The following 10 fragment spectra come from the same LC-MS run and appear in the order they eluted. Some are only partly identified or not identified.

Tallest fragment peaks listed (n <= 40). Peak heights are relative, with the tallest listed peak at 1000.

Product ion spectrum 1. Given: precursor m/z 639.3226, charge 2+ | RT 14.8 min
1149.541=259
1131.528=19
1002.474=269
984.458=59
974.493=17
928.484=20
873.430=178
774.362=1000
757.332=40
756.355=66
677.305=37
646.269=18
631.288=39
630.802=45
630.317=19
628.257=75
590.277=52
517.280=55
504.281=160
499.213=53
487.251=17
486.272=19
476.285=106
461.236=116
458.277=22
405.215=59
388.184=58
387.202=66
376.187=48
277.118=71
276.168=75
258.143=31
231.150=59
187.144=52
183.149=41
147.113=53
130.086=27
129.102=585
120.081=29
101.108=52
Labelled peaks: 147.11 = y1; 461.24 = y4; 590.28 = y5; 677.31 = y6; 774.36 = y7; 873.43 = y8; 1149.54 = y10; 276.17 = b2; 405.22 = b3; 504.28 = b4; 1131.53 = b10; 129.10 = y1-H2O; 130.09 = y1-NH3; 258.14 = y2-H2O; 756.36 = y7-H2O; 757.33 = y7-NH3; 984.46 = y9-H2O; 387.20 = b3-H2O; 388.18 = b3-NH3; 486.27 = b4-H2O; 487.25 = b4-NH3; 101.11 = a1; 476.29 = a4; 630.32 = precursor-H2O^2; 630.80 = precursor-NH3^2; 277.12 = int(FE); 376.19 = int(FEV); 499.21 = int(PSEGQ); 628.26 = int(PSEGQE); 120.08 = immonium F
Rank 1: KFEVPSEGQEK 99%
Taxon: Sordaria macrospora | Observed mass: 1276.631 Da | Specificity: one end was not made by the enzyme

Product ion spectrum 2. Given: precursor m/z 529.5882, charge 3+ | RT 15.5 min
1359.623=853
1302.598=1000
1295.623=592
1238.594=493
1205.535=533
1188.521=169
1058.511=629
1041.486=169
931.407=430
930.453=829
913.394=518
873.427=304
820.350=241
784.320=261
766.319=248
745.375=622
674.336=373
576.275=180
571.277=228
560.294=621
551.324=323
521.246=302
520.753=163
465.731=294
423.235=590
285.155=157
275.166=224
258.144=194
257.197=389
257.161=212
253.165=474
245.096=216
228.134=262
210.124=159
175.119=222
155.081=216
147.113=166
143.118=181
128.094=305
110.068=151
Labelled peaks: 175.12 = y1; 423.24 = y3; 560.29 = y4; 674.34 = y5; 745.38 = y6; 873.43 = y7; 930.45 = y8; 465.73 = y8^2; 1058.51 = y9; 1205.54 = y10; 1302.60 = y11; 1359.62 = y12; 228.13 = b3; 285.16 = b4; 1041.49 = y9-NH3; 520.75 = y9-H2O^2; 521.25 = y9-NH3^2; 1188.52 = y10-NH3; 1238.59 = y11-CH4SO; 1295.62 = y12-CH4SO; 210.12 = b3-H2O; 257.16 = a4; 155.08 = int(GP); 245.10 = int(PM(ox))
Rank 1: GGLGPM(ox)QGQANHFTR 95%
Taxon: Sordaria macrospora | Observed mass: 1585.743 Da | Specificity: one end was not made by the enzyme

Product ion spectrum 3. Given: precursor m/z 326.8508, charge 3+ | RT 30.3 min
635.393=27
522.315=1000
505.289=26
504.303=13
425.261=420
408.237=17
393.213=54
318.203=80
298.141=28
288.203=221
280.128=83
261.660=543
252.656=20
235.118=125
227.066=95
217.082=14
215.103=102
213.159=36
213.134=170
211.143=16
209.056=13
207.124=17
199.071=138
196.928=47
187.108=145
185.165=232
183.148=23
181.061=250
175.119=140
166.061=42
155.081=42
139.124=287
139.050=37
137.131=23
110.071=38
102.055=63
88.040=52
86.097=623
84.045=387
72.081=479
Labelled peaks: 175.12 = y1; 288.20 = y2; 425.26 = y3; 213.13 = y3^2; 522.32 = y4; 261.66 = y4^2; 635.39 = y5; 318.20 = y5^2; 408.24 = y3-NH3; 504.30 = y4-H2O; 505.29 = y4-NH3; 227.07 = b2-H2O; 102.06 = a1; 217.08 = a2; 183.15 = int(IP-CO); 185.17 = int(VI-CO); 187.11 = int(DV-CO); 207.12 = int(PH-CO); 211.14 = int(IP); 213.16 = int(VI); 215.10 = int(DV); 235.12 = int(PH); 72.08 = immonium V; 84.05 = immonium E-H2O; 86.10 = immonium L/I; 88.04 = immonium D; 110.07 = immonium H
Rank 1: EDVIPHLR 99%
Taxon: Sordaria macrospora | Observed mass: 977.531 Da | Specificity: one end was not made by the enzyme

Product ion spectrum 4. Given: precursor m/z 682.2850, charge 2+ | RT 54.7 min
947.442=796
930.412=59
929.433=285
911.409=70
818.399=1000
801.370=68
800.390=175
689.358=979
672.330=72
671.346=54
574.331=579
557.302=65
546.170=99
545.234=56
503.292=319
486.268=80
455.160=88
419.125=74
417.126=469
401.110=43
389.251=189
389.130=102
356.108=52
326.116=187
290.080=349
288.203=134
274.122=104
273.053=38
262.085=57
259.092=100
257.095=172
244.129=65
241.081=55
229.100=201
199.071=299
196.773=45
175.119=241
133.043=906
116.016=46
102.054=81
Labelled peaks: 175.12 = y1; 288.20 = y2; 389.25 = y3; 503.29 = y4; 574.33 = y5; 689.36 = y6; 818.40 = y7; 947.44 = y8; 257.10 = b2; 417.13 = b3; 546.17 = b4; 486.27 = y4-NH3; 557.30 = y5-NH3; 671.35 = y6-H2O; 672.33 = y6-NH3; 800.39 = y7-H2O; 801.37 = y7-NH3; 929.43 = y8-H2O; 930.41 = y8-NH3; 545.23 = y9-H2O^2; 116.02 = a1; 229.10 = a2; 389.13 = a3; 241.08 = int(EE-H2O); 259.09 = int(EE); 262.09 = int(C(cam)E-CO); 274.12 = int(LC(cam)); 290.08 = int(C(cam)E); 401.11 = int(C(cam)EE-H2O); 419.13 = int(C(cam)EE); 102.05 = immonium E; 133.04 = immonium C(cam)
Rank 1: C(pyrocam)LC(cam)EEDANTLR 75%
Observed mass: 1362.555 Da

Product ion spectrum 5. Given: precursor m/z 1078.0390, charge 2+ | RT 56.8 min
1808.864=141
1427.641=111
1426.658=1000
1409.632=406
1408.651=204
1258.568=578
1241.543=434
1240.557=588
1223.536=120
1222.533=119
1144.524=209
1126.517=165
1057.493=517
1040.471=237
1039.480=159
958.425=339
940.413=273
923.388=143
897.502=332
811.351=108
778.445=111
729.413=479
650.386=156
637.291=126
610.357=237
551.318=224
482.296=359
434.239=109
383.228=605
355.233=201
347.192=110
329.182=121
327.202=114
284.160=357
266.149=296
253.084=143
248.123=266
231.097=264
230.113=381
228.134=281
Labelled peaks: 248.12 = y2; 347.19 = y3; 729.41 = y7; 897.50 = y9; 637.29 = b5; 811.35 = b7; 958.43 = b8; 1057.49 = b9; 1144.52 = b10; 1258.57 = b11; 1426.66 = b13; 1808.86 = b17; 230.11 = y2-H2O; 231.10 = y2-NH3; 329.18 = y3-H2O; 940.41 = b8-H2O; 1039.48 = b9-H2O; 1040.47 = b9-NH3; 1126.52 = b10-H2O; 1240.56 = b11-H2O; 1241.54 = b11-NH3; 1408.65 = b13-H2O; 1409.63 = b13-NH3; 228.13 = int(VQ); 266.15 = int(PAP); 284.16 = int(PSV); 327.20 = int(VVQ); 383.23 = int(PSVV); 482.30 = int(PSVVV); 551.32 = int(PAPSVV); 610.36 = int(PSVVVQ)
Rank 1: QLHEESSFVSNPAPSVVVQT 90%
Taxon: Sordaria macrospora | Observed mass: 2154.063 Da | Specificity: one end was not made by the enzyme

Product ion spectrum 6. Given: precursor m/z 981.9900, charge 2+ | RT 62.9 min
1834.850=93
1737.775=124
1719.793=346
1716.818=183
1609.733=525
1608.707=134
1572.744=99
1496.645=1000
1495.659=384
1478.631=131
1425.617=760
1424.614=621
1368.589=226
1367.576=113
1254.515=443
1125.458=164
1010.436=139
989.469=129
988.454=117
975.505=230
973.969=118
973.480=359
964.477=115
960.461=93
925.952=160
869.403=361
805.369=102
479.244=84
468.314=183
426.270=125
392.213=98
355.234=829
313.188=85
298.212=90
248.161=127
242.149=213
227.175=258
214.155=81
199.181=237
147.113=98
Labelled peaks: 147.11 = y1; 248.16 = y2; 392.21 = y4; 479.24 = y5; 988.45 = y10; 1125.46 = y11; 1254.52 = y12; 1367.58 = y13; 1424.61 = y14; 1495.66 = y15; 1608.71 = y16; 227.18 = b2; 355.23 = b3; 468.31 = b4; 975.51 = b9; 1478.63 = y15-NH3; 1719.79 = y17-NH3; 199.18 = a2; 973.48 = precursor-NH3^2; 214.16 = int(LQ-CO); 242.15 = int(LQ); 313.19 = int(QLA); 426.27 = int(LQLA); 1425.62 = y14+i
Rank 1: LLQLAGIEDAYTSSSGSTK + a sodium ion in place of a proton (+21.982 Da) (site open) 90%
Taxon: Sordaria macrospora | Observed mass: 1961.965 Da

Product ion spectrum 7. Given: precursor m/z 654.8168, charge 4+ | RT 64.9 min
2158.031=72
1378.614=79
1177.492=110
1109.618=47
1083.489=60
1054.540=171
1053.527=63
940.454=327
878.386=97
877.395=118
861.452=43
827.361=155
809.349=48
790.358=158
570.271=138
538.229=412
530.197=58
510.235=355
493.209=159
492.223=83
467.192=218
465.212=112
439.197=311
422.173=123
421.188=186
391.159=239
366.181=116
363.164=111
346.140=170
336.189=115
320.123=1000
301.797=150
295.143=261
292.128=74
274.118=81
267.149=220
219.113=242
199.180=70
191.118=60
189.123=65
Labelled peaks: 570.27 = y5; 790.36 = y7; 877.40 = y8; 439.20 = y8^2; 1177.49 = y11; 530.20 = b4; 827.36 = b7; 940.45 = b8; 1053.53 = b9; 809.35 = b7-H2O
Rank 1: DYNHPSIIIWSLGNESGYGSNHR 90%
Taxon: Sordaria macrospora | Observed mass: 2615.238 Da

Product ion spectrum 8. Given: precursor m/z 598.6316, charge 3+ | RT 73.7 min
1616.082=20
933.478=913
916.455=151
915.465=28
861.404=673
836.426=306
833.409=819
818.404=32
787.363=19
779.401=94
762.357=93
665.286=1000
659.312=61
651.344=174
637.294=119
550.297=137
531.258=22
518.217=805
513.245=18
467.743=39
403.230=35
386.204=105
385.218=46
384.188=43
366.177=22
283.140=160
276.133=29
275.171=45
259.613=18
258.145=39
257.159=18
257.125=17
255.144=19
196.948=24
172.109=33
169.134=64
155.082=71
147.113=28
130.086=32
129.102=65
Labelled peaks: 147.11 = y1; 275.17 = y2; 403.23 = y3; 550.30 = y4; 651.34 = y5; 779.40 = y6; 836.43 = y7; 933.48 = y8; 518.22 = b4; 259.61 = b4^2; 665.29 = b5; 861.40 = b7; 129.10 = y1-H2O; 130.09 = y1-NH3; 257.16 = y2-H2O; 258.15 = y2-NH3; 385.22 = y3-H2O; 386.20 = y3-NH3; 915.47 = y8-H2O; 916.46 = y8-NH3; 637.29 = a5; 833.41 = a7; 155.08 = int(PG); 257.13 = int(QQ); 276.13 = int(FQ); 283.14 = int(PGQ); 384.19 = int(PGQT); 531.26 = int(PGQTF); 659.31 = int(PGQTFQ)
Rank 1: C(pyrocam)AFRFPVPGQTFQQK 70%
Observed mass: 1792.873 Da

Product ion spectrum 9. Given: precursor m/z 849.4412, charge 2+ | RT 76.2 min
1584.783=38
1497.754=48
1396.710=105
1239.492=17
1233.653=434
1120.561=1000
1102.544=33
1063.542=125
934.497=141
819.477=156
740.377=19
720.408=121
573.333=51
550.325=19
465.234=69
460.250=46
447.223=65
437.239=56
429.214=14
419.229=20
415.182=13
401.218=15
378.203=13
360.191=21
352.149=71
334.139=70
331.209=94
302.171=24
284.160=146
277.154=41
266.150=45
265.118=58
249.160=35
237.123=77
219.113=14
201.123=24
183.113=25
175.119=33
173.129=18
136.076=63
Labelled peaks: 175.12 = y1; 331.21 = y3; 460.25 = y4; 573.33 = y5; 720.41 = y6; 819.48 = y7; 934.50 = y8; 1063.54 = y9; 1120.56 = y10; 1233.65 = y11; 1396.71 = y12; 1497.75 = y13; 1584.78 = y14; 201.12 = b2; 302.17 = b3; 465.23 = b4; 1102.54 = y10-H2O; 740.38 = y13-H2O^2; 183.11 = b2-H2O; 284.16 = b3-H2O; 447.22 = b4-H2O; 173.13 = a2; 437.24 = a4; 237.12 = int(TY-CO); 249.16 = int(YL-CO); 265.12 = int(TY); 277.15 = int(YL); 334.14 = int(STY-H2O); 352.15 = int(STY); 360.19 = int(TYL-H2O); 378.20 = int(TYL); 415.18 = int(LGED); 136.08 = immonium Y
Rank 1: ISTYLGEDVFLEGVR 99%
Taxon: Sordaria macrospora | Observed mass: 1696.868 Da | Specificity: one end was not made by the enzyme

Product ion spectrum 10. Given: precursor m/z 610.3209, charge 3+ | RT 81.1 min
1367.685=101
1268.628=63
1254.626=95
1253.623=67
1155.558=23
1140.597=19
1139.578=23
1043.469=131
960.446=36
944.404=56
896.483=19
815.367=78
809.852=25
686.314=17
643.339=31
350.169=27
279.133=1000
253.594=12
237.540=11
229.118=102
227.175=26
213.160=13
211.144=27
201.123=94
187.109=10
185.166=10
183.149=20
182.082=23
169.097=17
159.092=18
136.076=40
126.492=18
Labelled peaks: 182.08 = y1; 279.13 = y2; 350.17 = y3; 229.12 = b2; 944.40 = b8; 1043.47 = b9; 1253.62 = b11; 201.12 = a2; 169.10 = int(AP); 183.15 = int(PL-CO); 211.14 = int(PL); 227.18 = int(LL); 136.08 = immonium Y; 1254.63 = b11+i
Rank 1: VEEGQTYHVPLLLAPY 90%
Taxon: Sordaria macrospora | Observed mass: 1827.941 Da | Specificity: one end was not made by the enzyme

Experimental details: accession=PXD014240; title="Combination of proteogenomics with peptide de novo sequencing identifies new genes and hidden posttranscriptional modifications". Species: Sordaria macrospora. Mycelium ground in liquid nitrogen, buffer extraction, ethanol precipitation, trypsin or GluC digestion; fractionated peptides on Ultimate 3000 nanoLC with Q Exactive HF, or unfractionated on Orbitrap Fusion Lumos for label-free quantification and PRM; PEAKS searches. Conditions of this sample: strain: R19027 (wild type); genotype: wild type; genome: PRJNA391581; material: mycelium; time: 7 days; medium: BMM liquid medium; method: trypsin digestion, pH 8. Protein digestion was performed with trypsin.